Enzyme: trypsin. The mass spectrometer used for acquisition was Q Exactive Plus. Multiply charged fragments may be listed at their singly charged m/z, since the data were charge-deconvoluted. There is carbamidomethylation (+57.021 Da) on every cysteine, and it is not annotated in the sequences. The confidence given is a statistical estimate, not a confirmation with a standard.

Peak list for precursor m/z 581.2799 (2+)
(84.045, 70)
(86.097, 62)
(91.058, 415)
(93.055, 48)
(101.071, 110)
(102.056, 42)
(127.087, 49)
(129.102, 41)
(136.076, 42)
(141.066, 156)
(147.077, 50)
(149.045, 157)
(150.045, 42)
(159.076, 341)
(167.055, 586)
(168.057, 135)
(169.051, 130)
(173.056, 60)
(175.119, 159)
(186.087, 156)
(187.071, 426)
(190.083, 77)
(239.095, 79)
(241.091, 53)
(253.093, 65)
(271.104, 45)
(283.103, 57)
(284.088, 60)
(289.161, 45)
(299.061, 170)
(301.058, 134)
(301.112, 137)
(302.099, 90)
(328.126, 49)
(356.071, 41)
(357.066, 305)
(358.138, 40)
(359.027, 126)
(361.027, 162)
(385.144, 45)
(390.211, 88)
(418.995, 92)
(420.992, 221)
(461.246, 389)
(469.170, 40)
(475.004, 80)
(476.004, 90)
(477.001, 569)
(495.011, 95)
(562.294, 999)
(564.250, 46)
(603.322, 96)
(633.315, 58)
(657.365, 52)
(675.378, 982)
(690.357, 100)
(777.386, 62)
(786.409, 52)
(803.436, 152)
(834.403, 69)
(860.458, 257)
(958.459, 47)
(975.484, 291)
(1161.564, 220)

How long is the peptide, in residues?
Its length is 11 residues.

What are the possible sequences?
GEDGQLTANTR, probability 0.99

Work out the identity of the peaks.
| m/z | ion |
|---|---|
| 175.119 | y1+ |
| 390.211 | y3+ |
| 461.246 | y4+ |
| 562.294 | y5+ |
| 675.378 | y6+ |
| 803.436 | y7+ |
| 860.458 | y8+ |
| 975.484 | y9+ |
| 187.071 | b2+ |
| 302.099 | b3+ |
| 657.365 | y6-H2O+ |
| 786.409 | y7-NH3+ |
| 958.459 | y9-NH3+ |
| 284.088 | b3-H2O+ |
| 469.170 | b5-H2O+ |
| 159.076 | a2+ |
| 173.056 | int DG |
| 186.087 | int GQ |
| 301.112 | int DGQ |
| 84.045 | immonium E-H2O |
| 86.097 | immonium L/I |
| 101.071 | immonium Q |
| 102.056 | immonium E |

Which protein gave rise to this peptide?
DNA-directed RNA polymerase subunit beta' (rpoC, Q9HWC9), residues 558 to 568.

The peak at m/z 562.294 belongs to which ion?
The peak at m/z 562.294 is assigned to y5+, which represents the last 5 residues (TANTR), charge 1+.

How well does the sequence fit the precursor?
Calculation gives m/z 581.2784, hence an error of +2.6 ppm.

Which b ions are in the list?
b2 and b3.